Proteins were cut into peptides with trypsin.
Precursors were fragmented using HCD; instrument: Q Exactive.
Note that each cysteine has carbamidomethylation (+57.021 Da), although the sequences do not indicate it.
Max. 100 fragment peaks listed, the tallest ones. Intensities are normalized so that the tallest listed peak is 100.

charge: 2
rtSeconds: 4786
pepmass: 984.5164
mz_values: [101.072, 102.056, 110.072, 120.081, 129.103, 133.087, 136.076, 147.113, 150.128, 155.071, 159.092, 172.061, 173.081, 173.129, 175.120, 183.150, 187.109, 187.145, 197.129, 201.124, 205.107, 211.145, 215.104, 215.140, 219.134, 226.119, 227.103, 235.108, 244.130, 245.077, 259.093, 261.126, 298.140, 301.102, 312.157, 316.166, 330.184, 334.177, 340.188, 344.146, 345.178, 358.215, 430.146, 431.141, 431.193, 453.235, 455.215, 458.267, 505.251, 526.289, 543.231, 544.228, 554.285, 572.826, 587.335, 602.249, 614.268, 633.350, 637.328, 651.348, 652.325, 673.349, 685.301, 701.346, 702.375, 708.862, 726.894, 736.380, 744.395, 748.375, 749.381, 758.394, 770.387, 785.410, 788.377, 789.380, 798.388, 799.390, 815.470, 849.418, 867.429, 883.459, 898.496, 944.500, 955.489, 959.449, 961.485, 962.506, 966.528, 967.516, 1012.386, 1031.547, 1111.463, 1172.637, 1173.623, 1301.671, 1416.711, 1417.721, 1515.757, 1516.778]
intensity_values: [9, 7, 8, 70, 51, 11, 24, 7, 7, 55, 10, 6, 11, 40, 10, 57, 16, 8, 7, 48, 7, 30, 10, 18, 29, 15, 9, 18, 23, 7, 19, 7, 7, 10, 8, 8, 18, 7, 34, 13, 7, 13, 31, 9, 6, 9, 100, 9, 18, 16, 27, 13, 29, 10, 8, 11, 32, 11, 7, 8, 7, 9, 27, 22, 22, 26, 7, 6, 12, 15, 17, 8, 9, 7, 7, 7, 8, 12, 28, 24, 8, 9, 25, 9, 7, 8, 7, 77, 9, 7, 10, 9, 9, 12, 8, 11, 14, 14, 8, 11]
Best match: LTDKPFLM(ox)PIEDVFSIS
P(correct): 99%
Formula: C91H142N18O28S | Theoretical neutral mass: 1966.9962 Da | Mass error: +11.2 ppm | Share of listed intensity explained: 41% | Measured neutral mass: 1967.018 Da | Residues whose order the peaks leave open: L1-T2, D3-K4, P5-F6, P9-I10, F14-S15, I16-S17
Peak identities: imm E = 102.056, imm F = 120.081, a2 = 187.145, b2-H2O = 197.129, y2-H2O = 201.124, b2 = 215.140, y2 = 219.134, b3-H2O = 312.157, int(VFS-H2O) = 316.166, int(VFS) = 334.177, int(PIE) = 340.188, int(EDV) = 344.146, int(TDK) = 345.178, int(PFL) = 358.215, y4 = 453.235, int(PIED) = 455.215, b4 = 458.267, int(PFLM(ox)) = 505.251, int(PIEDV) = 554.285, b11++ = 651.348, b6 = 702.375, b12++ = 708.862, b13-H2O++ = 749.381, b13++ = 758.394, b7 = 815.470, b8-H2O = 944.500, b8 = 962.506, b10 = 1172.637, b11 = 1301.671, b12 = 1416.711, b12 13C = 1417.721, b13 = 1515.757